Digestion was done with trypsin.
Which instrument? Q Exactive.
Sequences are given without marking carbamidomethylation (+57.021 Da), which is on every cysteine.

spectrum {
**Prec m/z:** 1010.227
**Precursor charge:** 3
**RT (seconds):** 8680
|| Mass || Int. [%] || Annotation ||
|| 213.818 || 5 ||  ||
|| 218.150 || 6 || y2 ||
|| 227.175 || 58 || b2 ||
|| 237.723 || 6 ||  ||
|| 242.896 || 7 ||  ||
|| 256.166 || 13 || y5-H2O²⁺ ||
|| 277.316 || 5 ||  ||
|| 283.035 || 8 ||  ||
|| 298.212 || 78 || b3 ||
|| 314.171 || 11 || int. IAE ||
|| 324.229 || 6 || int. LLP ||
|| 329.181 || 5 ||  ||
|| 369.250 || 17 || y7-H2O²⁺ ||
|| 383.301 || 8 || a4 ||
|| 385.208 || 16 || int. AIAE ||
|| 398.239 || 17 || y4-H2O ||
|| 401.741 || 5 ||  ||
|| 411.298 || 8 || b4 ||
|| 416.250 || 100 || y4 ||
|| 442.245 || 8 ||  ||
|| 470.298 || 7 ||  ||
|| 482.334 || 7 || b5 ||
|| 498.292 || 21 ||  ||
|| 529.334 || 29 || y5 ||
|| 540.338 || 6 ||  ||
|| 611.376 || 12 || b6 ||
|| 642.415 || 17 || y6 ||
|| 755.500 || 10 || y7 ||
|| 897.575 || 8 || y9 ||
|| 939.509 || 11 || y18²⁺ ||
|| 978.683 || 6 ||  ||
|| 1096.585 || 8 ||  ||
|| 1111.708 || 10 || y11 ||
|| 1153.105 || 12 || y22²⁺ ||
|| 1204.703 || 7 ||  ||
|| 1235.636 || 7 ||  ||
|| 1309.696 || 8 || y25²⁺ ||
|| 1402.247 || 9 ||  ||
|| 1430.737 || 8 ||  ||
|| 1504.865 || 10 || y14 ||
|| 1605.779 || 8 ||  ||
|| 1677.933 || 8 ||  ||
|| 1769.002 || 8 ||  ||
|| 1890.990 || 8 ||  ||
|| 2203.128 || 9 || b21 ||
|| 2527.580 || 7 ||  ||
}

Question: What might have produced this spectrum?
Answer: IIAIAEINEALNSGDHQQTLAALLLPTAK - near certain, 99%